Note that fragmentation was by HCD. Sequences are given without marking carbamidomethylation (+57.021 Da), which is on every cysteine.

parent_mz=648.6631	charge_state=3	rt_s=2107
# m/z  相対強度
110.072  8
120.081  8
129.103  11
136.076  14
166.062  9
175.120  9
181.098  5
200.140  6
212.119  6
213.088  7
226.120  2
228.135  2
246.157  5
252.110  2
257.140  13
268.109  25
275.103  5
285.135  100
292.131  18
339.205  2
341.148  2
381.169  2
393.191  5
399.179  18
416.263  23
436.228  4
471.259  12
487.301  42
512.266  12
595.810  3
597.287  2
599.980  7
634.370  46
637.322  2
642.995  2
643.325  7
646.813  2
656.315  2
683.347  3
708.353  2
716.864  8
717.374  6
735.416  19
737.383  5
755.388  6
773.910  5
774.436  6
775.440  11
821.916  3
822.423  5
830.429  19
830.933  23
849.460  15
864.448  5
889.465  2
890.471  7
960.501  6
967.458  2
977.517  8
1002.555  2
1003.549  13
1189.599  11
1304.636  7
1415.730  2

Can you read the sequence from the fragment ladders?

The precursor sits at m/z 648.6631 with charge 3+, so the neutral mass is 1942.967 Da.

The y ions, taken from the C-terminus, build up from water plus a proton (19.018):
y1 175.120: +156.102 = R
y2 246.157: +71.037 = A
y4 416.263: +170.106 = possibly A + V, or G + L/I
y5 487.301: +71.038 = A
y6 634.370: +147.069 = F
y7 735.416: +101.046 = T
y8 849.460: +114.044 = N
y9 977.517: +128.057 = Q
y11 1189.599: +212.082 = possibly D + P
y12 1304.636: +115.037 = D
Beyond the last y ion, up to the whole peptide (MH+): 639.34 = unidentified residues

In the b series, reading runs from the N-terminus and begins at a proton (1.007):
b2 285.135: +284.128 = possibly F + H
b3 399.179: +114.044 = N
b4 512.266: +113.087 = L/I
b6 755.388: +243.122 = possibly D + K, or R + S
b8 967.458: +212.070 = possibly D + P

Between the cleavages of b 512.266 and y 1304.636, by the precursor mass: 128.08 = K

So far the sequence reads <284.128>NLKD<212.070>QNTFA<170.106>AR, with masses in place of the unread parts. L is written for L/I.

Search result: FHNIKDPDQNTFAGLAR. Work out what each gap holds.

FH accounts for the 284.128 gap (calc. 284.127).
PD accounts for the 212.070 gap (calc. 212.080).
GL accounts for the 170.106 gap (calc. 170.106).
Total: 1942.965 Da calculated, 1942.967 Da from the precursor.

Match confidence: very high
Fragment ions: 175.120 (y(1)), 246.157 (y(2)), 416.263 (y(4)), 487.301 (y(5)), 634.370 (y(6)), 735.416 (y(7)), 849.460 (y(8)), 977.517 (y(9)), 1189.599 (y(11)), 1304.636 (y(12)), 716.864 (y(13) 2+), 830.429 (y(15) 2+), 285.135 (b(2)), 399.179 (b(3)), 512.266 (b(4)), 755.388 (b(6)), 967.458 (b(8)), 960.501 (y(9)-NH3), 708.353 (y(13)-NH3 2+), 821.916 (y(15)-NH3 2+), 381.169 (b(3)-H2O), 737.383 (b(6)-H2O), 646.813 (b(11)-H2O 2+), 257.140 (a(2)), 642.995 (precursor-NH3 3+), 200.140 (int. NI-CO), 213.088 (int. DP), 228.135 (int. NI), 252.110 (int. HN), 341.148 (int. PDQ), 471.259 (int. NIKD), 110.072 (Imm-H), 120.081 (Imm-F), 830.933 (y(15) 2+ isotope)